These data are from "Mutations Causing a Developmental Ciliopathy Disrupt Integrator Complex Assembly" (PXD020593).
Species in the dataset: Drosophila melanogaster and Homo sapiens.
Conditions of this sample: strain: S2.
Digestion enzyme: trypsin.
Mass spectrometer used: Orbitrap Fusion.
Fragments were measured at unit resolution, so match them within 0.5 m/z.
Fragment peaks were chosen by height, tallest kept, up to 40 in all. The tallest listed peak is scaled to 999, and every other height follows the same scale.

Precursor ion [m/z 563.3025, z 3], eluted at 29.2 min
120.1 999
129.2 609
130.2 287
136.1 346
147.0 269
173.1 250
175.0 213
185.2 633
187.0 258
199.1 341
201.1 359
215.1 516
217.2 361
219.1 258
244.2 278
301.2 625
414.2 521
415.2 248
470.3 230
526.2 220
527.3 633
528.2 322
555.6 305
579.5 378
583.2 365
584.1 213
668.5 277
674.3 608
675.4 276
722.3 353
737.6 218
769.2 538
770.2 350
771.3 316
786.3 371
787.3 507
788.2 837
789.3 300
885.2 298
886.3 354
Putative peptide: EDDKIADLNFLIGPK [very strong]
Mods: none
Formula: C76H122N18O25
Theoretical neutral mass: 1686.8829 Da
Precursor error: +1.7 ppm
Explained intensity: 32%
Protein: General transcription and DNA repair factor IIH helicase/translocase subunit XPB (hay, Q02870)
Location: 489-503
Observed mass: 1686.886 Da
Fragment ions:
- 120.1: F immonium
- 147.0: y1
- 244.2: y2
- 301.2: y3
- 414.2: y4
- 527.3: y5
- 674.3: y6
- 675.4: y6 isotope
- 722.3: y13^2+
- 787.3: b7